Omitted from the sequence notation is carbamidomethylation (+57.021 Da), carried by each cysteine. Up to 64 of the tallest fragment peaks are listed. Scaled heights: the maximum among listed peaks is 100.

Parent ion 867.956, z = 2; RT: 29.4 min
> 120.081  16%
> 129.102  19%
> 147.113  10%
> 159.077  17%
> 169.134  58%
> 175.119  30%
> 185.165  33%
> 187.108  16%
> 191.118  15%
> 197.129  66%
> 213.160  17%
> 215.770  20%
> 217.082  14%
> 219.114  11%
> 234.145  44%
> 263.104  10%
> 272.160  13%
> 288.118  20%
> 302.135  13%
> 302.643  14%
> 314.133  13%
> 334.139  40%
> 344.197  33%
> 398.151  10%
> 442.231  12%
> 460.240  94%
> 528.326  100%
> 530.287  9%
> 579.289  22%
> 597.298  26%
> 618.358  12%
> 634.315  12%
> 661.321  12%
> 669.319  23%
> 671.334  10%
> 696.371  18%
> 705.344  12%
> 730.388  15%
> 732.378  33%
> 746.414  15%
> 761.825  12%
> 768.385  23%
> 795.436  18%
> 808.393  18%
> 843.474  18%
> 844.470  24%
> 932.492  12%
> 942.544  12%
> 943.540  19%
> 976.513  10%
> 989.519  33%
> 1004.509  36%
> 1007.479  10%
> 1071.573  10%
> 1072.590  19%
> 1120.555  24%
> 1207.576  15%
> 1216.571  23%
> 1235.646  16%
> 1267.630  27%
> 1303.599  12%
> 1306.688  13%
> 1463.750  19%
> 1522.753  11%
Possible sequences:
- TGIPVFMGHVVHPESK - near certain
Modified residues: none
Matched intensity: 38%
Cleavages seen: 12 of 15
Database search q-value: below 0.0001
Observed mass: 1733.897 Da
Residues the ladder does not order: T1-G2, P4-V5, P13-E14
Peaks accounted for: y1 (147.113); y2 (234.145); y4 (460.240); y5 (597.298); y6 (696.371); y7 (795.436); y8 (932.492); y9 (989.519); y10 (1120.555); y11 (1267.630); y11++ (634.315); y13 (1463.750); y13++ (732.378); b2 (159.077); b3 (272.160); y1-H2O (129.102); y4-H2O (442.231); y5-H2O (579.289); int(PES) (314.133); int(PVF) (344.197); int(PVFMGH) (669.319); immonium F (120.081)

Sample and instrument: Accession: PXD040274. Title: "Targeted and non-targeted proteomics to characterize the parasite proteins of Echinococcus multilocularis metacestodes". Taxonomy: Echinococcus multilocularis. Sample conditions: material: metacestode vesicle tissue; method: nanoLC C18, Q Exactive, data-dependent label-free. Protein digestion was performed with trypsin. The technique used to fragment the peptides was HCD.